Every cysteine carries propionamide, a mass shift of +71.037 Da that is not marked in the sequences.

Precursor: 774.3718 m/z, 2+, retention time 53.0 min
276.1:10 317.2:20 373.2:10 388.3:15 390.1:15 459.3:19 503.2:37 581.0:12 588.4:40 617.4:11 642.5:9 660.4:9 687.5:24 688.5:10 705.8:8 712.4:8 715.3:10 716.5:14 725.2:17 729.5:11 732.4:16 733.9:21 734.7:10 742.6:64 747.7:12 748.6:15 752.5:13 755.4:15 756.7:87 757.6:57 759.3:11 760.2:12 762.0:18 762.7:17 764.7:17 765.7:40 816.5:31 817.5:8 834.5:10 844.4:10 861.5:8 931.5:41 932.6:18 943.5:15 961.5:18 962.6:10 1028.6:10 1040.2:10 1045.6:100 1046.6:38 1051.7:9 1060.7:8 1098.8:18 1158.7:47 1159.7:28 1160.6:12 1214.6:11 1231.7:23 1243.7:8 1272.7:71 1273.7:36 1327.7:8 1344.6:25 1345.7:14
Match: M(ox)QNLNDEVEAALGK [very high]
Share of listed intensity explained: 57%
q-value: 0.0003
Order not shown by the fragments: M1-Q2, G13-K14
Marked peaks:
b2 276.1
y3 317.2
b3-NH3 373.2
y4 388.3
b3 390.1
y5 459.3
b4 503.2
y6 588.4
b5 617.4
y7 687.5
y7 isotope 688.5
b6-NH3 715.3
b6 732.4
p-H2O++ 765.7
y8 816.5
y8 isotope 817.5
b7-NH3 844.4
b7 861.5
y9 931.5
y9 isotope 932.6
b8-NH3 943.5
y10 1045.6
y10 isotope 1046.6
y11 1158.7
y11 isotope 1159.7
b11-NH3 1214.6
y12 1272.7
y12 isotope 1273.7
b12-NH3 1327.7
b12 1344.6
b12 isotope 1345.7

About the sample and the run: Sample conditions: run type: fraction series; organism: Methanosaeta and Candidatus Velamenicoccus archaeovorus (enrichment culture); material: cells; medium: methanogenic medium with limonene as carbon source; fraction: gel slice 10. Proteins were cut into peptides with trypsin. Fragmentation was carried out by CID, with LTQ Orbitrap Velos as the instrument. Fragments were measured at unit resolution, so match them within 0.5 m/z.